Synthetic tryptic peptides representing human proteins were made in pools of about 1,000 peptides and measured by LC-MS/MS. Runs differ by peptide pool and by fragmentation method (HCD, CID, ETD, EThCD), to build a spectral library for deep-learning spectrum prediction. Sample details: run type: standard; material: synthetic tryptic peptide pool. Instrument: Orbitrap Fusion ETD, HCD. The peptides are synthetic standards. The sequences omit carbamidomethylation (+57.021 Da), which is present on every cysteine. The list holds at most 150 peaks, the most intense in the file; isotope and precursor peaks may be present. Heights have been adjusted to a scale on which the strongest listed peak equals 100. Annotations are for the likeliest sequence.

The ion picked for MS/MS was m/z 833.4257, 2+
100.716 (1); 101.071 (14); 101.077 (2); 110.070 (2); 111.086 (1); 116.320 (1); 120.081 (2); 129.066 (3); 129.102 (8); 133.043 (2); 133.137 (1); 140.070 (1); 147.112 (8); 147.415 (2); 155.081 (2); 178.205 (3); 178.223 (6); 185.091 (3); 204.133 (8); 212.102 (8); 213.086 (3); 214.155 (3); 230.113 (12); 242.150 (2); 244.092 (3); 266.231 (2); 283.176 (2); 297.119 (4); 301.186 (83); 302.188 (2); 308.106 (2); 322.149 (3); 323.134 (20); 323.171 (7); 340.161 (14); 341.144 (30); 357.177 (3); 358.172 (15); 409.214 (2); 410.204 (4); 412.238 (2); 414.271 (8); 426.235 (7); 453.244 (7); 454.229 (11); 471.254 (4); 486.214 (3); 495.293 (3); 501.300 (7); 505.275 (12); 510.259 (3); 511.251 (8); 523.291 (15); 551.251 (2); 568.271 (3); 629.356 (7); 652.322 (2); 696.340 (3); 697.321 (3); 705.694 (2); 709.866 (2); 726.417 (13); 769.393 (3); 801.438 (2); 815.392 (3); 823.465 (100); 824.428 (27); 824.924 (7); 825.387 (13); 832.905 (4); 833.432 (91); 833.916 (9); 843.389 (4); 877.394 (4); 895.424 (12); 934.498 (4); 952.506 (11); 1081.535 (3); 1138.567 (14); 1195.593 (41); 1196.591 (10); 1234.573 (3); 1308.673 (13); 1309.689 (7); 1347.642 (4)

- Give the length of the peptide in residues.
  It has 17 residues.

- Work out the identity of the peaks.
  y1 +K 147.112, y2 +G 204.133, y3 +P 301.186, y4 +L 414.271, y5 +S 501.300, y7 +GA 629.356, y8 +P 726.417, y9 +P 823.465, y9(2+) 412.238, y10 +E 952.506, y11 +E 1081.535, y12 +G 1138.567, y13 +G 1195.593, y14 +L 1308.673, y16(2+) +TQ 769.393, b2 +QT 230.113, b3 +Q 358.172, b4 +L 471.254, b8 843.389, y1-H2O 129.102, y3-H2O 283.176, y10-H2O 934.498, y15-H2O(2+) 709.866, b2-H2O 212.102, b2-NH3 213.086, b3-H2O 340.161, b3-NH3 341.144, b4-H2O 453.244, b4-NH3 454.229, b5-H2O 510.259, b5-NH3 511.251, b6-NH3 568.271, b7-NH3 697.321, b13-H2O 1234.573, b14-H2O 1347.642, a1 101.071, a8 815.392, parent-H2O(2+) 824.428, parent(2+) 833.432, int. GA 129.066, int. PG 155.081, int. QL-CO 214.155, int. QL 242.150, int. GGE 244.092, int. PPGA 323.171, int. LGGE 357.177, int. PPGAS 410.204, int. PGASL 426.235, int. PPGASL 523.291, y3 isotope 302.188, parent-H2O(2+) isotope 824.924, y13 isotope 1196.591, y14 isotope 1309.689

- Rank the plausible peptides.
  QTQLGGEEPPGASLPGK, probability 99%